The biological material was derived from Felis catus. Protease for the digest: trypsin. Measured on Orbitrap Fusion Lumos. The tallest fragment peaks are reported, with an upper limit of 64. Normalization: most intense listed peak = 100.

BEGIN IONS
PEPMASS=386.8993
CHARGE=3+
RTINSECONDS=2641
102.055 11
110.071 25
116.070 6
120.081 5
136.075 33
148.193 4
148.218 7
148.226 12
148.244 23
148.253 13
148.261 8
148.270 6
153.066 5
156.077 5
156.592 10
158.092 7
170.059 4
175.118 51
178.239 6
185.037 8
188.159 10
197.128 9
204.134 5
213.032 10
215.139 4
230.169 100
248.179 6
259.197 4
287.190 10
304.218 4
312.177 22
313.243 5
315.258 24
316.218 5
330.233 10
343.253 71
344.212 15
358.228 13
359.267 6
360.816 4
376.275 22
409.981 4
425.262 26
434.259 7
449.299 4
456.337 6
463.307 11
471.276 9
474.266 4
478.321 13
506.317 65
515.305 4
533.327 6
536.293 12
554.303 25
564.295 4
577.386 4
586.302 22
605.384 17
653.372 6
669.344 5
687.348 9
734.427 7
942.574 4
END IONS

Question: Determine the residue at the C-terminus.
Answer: Arginine, symbol R.

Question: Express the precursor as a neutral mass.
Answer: Using (m/z − 1.00728) × 3, the mass is 1157.676 Da.

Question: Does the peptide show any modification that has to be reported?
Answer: Yes, a TMT 6/10/11-plex tag on the N-terminus.

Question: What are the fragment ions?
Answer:
102.055 → immonium E
110.071 → immonium H
136.075 → immonium Y
156.592 → y2^2+
158.092 → y1-NH3
175.118 → y1
230.169 → intact tag
312.177 → y2
315.258 → a1
343.253 → b1
425.262 → y3
478.321 → a2
506.317 → b2
536.293 → y4-H2O
554.303 → y4
577.386 → a3
605.384 → b3
653.372 → y5
734.427 → b4

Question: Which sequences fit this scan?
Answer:
  [TMT6plex]-LYVELHR (0.99)

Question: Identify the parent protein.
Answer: UBX domain protein 1 (UBXN1, A0ABI8ARQ3), residues 240 to 246.

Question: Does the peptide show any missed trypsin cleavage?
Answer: No missed cleavages.

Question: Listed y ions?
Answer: y1, y2, y3, y4 and y5.